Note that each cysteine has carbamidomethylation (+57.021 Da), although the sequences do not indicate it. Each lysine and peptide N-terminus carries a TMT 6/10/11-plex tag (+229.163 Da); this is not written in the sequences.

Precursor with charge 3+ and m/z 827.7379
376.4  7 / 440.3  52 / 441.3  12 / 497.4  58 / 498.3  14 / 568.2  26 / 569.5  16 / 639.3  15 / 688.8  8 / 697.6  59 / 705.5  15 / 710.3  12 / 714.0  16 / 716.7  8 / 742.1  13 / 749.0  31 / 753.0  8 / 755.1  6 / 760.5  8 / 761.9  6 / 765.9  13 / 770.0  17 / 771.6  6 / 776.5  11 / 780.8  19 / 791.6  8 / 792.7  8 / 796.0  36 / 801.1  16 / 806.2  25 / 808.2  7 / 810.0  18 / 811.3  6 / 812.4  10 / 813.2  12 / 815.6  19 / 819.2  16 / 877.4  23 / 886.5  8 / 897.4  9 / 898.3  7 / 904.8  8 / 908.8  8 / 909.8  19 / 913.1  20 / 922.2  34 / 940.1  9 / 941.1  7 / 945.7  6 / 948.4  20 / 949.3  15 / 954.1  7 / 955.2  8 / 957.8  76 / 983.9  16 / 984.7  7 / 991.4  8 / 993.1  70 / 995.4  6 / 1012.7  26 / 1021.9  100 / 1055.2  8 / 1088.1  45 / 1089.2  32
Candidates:
- GPGGASNCGTPQLDTEAAAGPPAR	99%
Mods: only the fixed ones
Formula: C99[13C]4H166N31[15N]O37S
Theoretical neutral mass: 2480.1917 Da
Share of listed intensity explained: 46%
Backbone bonds with an ion: 9 of 23
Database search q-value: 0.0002
From protein: Transcription factor GATA-6 (GATA6, Q92908)
Position in protein: 53-76
Measured neutral mass: 2480.192 Da
Order taken from the database: G1-C8, G9-T10, P11-L13, T15-E16, P21-R24
Interpreted peaks: {"y4": 440.3, "y5": 497.4, "y6": 568.2, "y7": 639.3, "y14++": 697.6, "y8": 710.3, "b13++": 714.0, "b14++": 771.6, "y16++": 776.5, "b16-H2O++": 877.4, "b16++": 886.5, "b17++": 922.2, "b18++": 957.8, "b19++": 993.1, "b20++": 1021.9}

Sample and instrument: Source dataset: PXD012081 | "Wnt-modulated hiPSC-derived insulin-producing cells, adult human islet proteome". Sample from Homo sapiens. Experimental condition: run type: fraction series; material: hiPSC-derived pancreatic endocrine cells and adult pancreatic islets (mixed in TMT pool); extract: basic pH reversed-phase peptide fraction. Cleavage enzyme: trypsin. Fragment spectra were generated by CID and measured on Orbitrap Fusion. Low-resolution MS/MS; allow 0.5 m/z on fragment masses.